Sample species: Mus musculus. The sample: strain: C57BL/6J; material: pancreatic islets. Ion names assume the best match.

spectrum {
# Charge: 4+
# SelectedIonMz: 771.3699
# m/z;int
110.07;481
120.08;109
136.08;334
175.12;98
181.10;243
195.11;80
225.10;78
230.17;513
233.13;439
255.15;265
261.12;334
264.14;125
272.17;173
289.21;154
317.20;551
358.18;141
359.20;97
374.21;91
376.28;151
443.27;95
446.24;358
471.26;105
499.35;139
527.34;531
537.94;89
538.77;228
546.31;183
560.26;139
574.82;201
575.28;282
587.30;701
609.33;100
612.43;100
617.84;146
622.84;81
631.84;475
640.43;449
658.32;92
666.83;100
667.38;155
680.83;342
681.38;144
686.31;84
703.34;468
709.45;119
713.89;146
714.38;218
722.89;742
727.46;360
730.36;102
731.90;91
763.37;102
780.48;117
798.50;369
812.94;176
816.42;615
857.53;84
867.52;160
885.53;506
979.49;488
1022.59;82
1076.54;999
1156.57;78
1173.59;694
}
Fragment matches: y1 (175.12); y2 (272.17); y3 (359.20); y4 (446.24); y5 (575.28); y6 (703.34); y7 (816.42); y8 (979.49); y9 (1076.54); y9++ (538.77); y10 (1173.59); y10++ (587.30); b1 (317.20); b3 (527.34); b4 (640.43); b5 (727.46); b6 (798.50); b7 (885.53); b8 (1022.59); b11++ (680.83); b12++ (730.36); y2-NH3 (255.15); y6-NH3 (686.31); y10-NH3 (1156.57); b5-H2O (709.45); b6-H2O (780.48); b7-H2O (867.52); b9-H3PO4++ (546.31); b10-H3PO4++ (574.82); b11-H3PO4++ (631.84); b12-H3PO4++ (681.38); a1 (289.21); a3 (499.35); a4 (612.43); a7 (857.53); int(PP) (195.11); int(SH) (225.10); int(PY-CO) (233.13); int(PY) (261.12); int(PPY) (358.18); int(PYL) (374.21); int(PPYL) (471.26); H immonium (110.07); Y immonium (136.08); whole tag (230.17)
Possible peptides: {"[TMT6plex]-SPLLSASHS[Phospho]GNVT[Phospho]PTAPPYLQESSPR": "tentative, 55%", "[TMT6plex]-SPLLSASHS[Phospho]GNVTPT[Phospho]APPYLQESSPR": "tentative, 40%"}
The peaks do not settle the modification site.
Protein: Type 2 phosphatidylinositol 4,5-bisphosphate 4-phosphatase (Pip4p2, Q9CZX7)
Location: 10-35
Taxon: Mus musculus
Observed mass: 3081.450 Da